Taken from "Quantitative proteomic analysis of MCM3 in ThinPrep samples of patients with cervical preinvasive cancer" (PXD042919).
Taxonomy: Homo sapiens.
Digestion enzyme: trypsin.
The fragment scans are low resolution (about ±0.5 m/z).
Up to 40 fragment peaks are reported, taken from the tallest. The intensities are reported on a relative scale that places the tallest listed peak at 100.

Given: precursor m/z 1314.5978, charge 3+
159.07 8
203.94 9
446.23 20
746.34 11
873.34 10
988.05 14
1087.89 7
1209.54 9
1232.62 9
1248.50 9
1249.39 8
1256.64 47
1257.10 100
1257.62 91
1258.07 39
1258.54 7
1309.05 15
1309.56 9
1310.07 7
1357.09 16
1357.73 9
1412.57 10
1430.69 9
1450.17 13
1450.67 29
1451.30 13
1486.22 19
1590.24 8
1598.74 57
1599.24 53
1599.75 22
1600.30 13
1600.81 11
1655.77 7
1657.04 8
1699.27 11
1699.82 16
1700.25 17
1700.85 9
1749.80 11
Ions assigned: 446.23 b3 | 746.34 b6 | 873.34 y15(2+) | 988.05 y18(2+) | 1087.89 y20(2+) | 1257.10 y24(2+) | 1357.09 y26(2+) | 1412.57 b13-NH3 or y27-H2O(2+) | 1450.17 y28(2+) | 1598.74 y31(2+) | 1655.77 y32(2+) | 1699.27 y33(2+)
Candidates, best first:
1. WMQVSNPEAGETVPGGQAQTGASTESGRQ(deam)EWSSTHPR | moderate